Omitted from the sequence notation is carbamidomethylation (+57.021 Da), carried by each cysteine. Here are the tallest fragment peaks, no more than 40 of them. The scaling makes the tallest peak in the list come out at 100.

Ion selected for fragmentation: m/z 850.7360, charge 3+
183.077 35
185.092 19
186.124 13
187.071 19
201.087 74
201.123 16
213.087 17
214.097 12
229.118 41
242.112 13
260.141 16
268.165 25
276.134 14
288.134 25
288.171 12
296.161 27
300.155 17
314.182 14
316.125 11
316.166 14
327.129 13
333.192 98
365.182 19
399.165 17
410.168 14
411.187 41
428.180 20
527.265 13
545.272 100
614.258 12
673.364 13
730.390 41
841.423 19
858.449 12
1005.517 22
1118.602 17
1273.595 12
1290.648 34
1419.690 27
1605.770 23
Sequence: EAIDAGTTWWEGDLFQGKPDWK, 0.99
Molecular formula: C118H164N28O36
Share of listed intensity explained: 84%
Protein match: Acyl-coenzyme A dehydrogenase (fadE, Q8X7R2)
Residues: 89-110
Taxon: Escherichia coli
Ion assignments:
mz,ion
545.272,y4
333.192,y2
201.087,b2
730.390,y6
229.118,ID internal
411.187,b4-18
183.077,b2-18
1290.648,y11
1419.690,y12
296.161,b3-18
288.134,TW internal
1605.770,y13
1005.517,y8
185.092,PD-28 internal
187.071,DA internal
841.423,y7-17
300.155,AID internal
213.087,PD internal
1118.602,y9
399.165,PDW internal
260.141,TW-28 internal
201.123,ID-28 internal
276.134,FQ internal
314.182,QGK internal
316.166,y2-17
186.124,GK internal
673.364,y5
527.265,y4-18
858.449,y7

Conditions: The analysed material came from Escherichia coli. The protein sample was treated with trypsin for digestion. The instrument in this experiment was Q Exactive; ions were fragmented by HCD.